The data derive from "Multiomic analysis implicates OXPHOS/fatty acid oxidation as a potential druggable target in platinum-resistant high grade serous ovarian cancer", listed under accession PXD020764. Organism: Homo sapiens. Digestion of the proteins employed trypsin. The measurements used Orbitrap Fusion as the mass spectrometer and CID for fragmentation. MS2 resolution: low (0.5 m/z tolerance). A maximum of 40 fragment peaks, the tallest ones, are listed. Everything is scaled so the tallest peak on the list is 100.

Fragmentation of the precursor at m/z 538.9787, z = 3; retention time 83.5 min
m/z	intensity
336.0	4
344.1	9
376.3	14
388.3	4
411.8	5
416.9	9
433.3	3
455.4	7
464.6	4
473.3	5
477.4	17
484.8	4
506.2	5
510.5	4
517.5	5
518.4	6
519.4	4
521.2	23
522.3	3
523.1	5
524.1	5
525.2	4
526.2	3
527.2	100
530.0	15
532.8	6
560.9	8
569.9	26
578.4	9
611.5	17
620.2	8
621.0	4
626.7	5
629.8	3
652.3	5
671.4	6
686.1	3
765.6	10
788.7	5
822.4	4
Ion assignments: 376.3 [y1], 477.4 [y2], 578.4 [y3], 652.3 [b4], 765.6 [b5], 569.9 [b9^2], 416.9 [y6-H2O^2], 560.9 [b9-H2O^2]
Call: [TMT6plex]-FGFAIGSQTTK[TMT6plex] (0.99)
PTMs: a TMT 6/10/11-plex tag on the N-terminus and a TMT 6/10/11-plex tag on K11 | Elemental formula: C69[13C]8H121N15[15N]2O20 | Precursor mass error: -2.5 ppm | Intensity explained: 25% | Bonds covered: 5 of 10 | Protein match: PEST proteolytic signal-containing nuclear protein (PCNP, Q8WW12) | Organism: Homo sapiens | Observed mass: 1613.914 Da | Order not fixed by the main ion series: F1-A4, G6-Q8